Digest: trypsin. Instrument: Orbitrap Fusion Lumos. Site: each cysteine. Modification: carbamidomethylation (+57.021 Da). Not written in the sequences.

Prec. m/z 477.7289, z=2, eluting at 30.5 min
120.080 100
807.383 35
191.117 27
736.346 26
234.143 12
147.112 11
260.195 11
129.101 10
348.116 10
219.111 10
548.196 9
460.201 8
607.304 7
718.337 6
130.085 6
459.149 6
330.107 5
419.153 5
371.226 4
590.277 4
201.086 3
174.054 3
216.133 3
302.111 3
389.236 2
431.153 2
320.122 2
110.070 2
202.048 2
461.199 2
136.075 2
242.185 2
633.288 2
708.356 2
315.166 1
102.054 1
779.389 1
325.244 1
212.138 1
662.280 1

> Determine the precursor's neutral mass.
953.443 Da; that is (m/z − 1.00728) times 2.

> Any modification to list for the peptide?
Yes, it has dioxidation on W4.

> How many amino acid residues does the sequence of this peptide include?
7 residues long.

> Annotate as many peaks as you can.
[(147.112, "y1"), (260.195, "y2"), (389.236, "y3"), (607.304, "y4"), (736.346, "y5"), (807.383, "y6"), (219.111, "b2"), (129.101, "y1-H2O"), (130.085, "y1-NH3"), (242.185, "y2-H2O"), (371.226, "y3-H2O"), (590.277, "y4-NH3"), (718.337, "y5-H2O"), (191.117, "a2"), (201.086, "AE internal"), (320.122, "EW(+31.99)-CO internal"), (330.107, "EW(+31.99)-H2O internal"), (348.116, "EW(+31.99) internal"), (419.153, "AEW(+31.99) internal"), (461.199, "W(+31.99)EL internal"), (548.196, "AEW(+31.99)E internal"), (102.054, "Imm-E"), (120.080, "Imm-F")]

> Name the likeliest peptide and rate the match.
1. FAEW(+31.99)ELK (90%)

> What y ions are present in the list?
y1, y2, y3, y4, y5 and y6.

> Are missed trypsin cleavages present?
No, none.

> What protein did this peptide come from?
Proline--tRNA ligase (proS, A5FA31), residues 350 to 356.

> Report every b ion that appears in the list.
b2.